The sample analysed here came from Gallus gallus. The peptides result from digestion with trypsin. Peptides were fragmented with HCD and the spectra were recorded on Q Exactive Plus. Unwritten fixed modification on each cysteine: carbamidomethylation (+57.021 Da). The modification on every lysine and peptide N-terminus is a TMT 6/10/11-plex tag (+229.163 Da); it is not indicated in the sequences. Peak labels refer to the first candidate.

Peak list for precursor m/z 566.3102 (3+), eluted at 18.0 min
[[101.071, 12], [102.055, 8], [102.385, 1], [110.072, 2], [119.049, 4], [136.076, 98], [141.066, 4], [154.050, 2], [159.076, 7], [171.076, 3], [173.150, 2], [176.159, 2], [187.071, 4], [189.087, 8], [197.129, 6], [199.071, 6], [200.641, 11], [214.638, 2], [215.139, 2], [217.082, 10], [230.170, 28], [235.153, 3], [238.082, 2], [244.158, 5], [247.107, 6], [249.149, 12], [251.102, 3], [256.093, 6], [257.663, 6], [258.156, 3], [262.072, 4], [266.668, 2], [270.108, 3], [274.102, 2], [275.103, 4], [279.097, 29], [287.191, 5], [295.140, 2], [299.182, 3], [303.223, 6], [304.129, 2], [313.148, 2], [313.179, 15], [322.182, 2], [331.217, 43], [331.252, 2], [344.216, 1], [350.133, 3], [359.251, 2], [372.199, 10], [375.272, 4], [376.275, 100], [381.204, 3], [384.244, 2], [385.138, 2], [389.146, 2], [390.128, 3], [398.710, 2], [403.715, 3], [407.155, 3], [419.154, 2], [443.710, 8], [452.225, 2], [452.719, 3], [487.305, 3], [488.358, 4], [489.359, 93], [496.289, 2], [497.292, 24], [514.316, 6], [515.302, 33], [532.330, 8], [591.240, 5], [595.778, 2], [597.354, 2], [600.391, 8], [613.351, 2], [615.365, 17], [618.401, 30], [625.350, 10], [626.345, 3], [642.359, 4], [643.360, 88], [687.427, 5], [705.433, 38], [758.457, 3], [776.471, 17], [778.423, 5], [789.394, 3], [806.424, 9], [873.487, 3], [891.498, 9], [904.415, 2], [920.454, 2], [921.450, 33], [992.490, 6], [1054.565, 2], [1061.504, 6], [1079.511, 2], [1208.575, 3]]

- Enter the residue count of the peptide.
  It contains 11 residues.

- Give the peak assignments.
  376.28 = y1 +K, 489.36 = y2 +L, 618.40 = y3 +E, 705.43 = y4 +S, 776.47 = y5 +A, 891.50 = y6 +D, 1054.57 = y7 +Y, 331.22 = b1 +T, 515.30 = b3 +PS, 643.36 = b4 +Q, 806.42 = b5 +Y, 921.45 = b6 +D, 992.49 = b7 +A, 1079.51 = b8 +S, 359.25 = y1-NH3, 600.39 = y3-H2O, 687.43 = y4-H2O, 344.22 = y4-H2O(2+), 758.46 = y5-H2O, 873.49 = y6-H2O, 497.29 = b3-H2O, 625.35 = b4-H2O, 789.39 = b5-NH3, 904.42 = b6-NH3, 1061.50 = b8-H2O, 303.22 = a1, 487.31 = a3, 615.37 = a4, 778.42 = a5, 141.07 = internal-AS-H2O, 159.08 = internal-AS, 187.07 = internal-DA, 189.09 = internal-SE-CO, 199.07 = internal-SE-H2O, 217.08 = internal-SE, 251.10 = internal-YD-CO, 256.09 = internal-DAS-H2O, 274.10 = internal-DAS, 279.10 = internal-YD, 295.14 = internal-PSQ-H2O, 313.15 = internal-PSQ, 350.13 = internal-YDA, 407.16 = internal-QYD, 591.24 = internal-PSQYD, 101.07 = imm Q, 102.06 = imm E, 136.08 = imm Y, 230.17 = cleaved tag

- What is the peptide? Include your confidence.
  TPSQYDASELK - 99%

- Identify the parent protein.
  Annexin A2 (ANXA2, P17785), residues 105 to 115.

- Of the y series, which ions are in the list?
  y1, y2, y3, y4, y5, y6 and y7.

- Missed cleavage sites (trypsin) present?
  No missed sites.

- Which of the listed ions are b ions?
  b1, b3, b4, b5, b6, b7 and b8.